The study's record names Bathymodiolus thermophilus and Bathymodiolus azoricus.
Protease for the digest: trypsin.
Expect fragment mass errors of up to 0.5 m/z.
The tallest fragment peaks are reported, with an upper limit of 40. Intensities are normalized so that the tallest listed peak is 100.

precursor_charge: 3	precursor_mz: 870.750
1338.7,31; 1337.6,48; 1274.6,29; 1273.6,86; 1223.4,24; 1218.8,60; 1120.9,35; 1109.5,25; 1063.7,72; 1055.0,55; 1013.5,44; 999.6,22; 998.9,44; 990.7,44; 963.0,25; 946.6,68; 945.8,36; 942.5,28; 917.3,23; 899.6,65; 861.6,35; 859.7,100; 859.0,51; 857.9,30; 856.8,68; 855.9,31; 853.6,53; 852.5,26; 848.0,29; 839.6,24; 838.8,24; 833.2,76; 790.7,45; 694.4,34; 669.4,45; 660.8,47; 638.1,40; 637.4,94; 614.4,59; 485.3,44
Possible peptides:
* KGNTGDIFIYNNPYNGDIEYFR: near certain, 99%
Formula: C119H168N30O37; Calculated monoisotopic mass: 2609.2187 Da; Matched intensity: 58%; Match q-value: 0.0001; Neutral mass: 2609.228 Da; Residues whose order the peaks leave open: K1-I7, F8-I9, P13-Y14, G16-D17, Y20-F21
Fragment annotation: 485.3 (y3) | 614.4 (y4) | 899.6 (y7) | 1013.5 (y8) | 1273.6 (y10) | 637.4 (y10²⁺) | 694.4 (y11²⁺) | 833.2 (y13²⁺) | 963.0 (y15²⁺) | 946.6 (b9) | 1109.5 (b10) | 1337.6 (b12) | 669.4 (b12²⁺) | 856.8 (b15²⁺) | 942.5 (b17²⁺) | 998.9 (b18²⁺) | 1063.7 (b19²⁺) | 1218.8 (b21²⁺) | 1274.6 (y10 M+1) | 1338.7 (b12 M+1)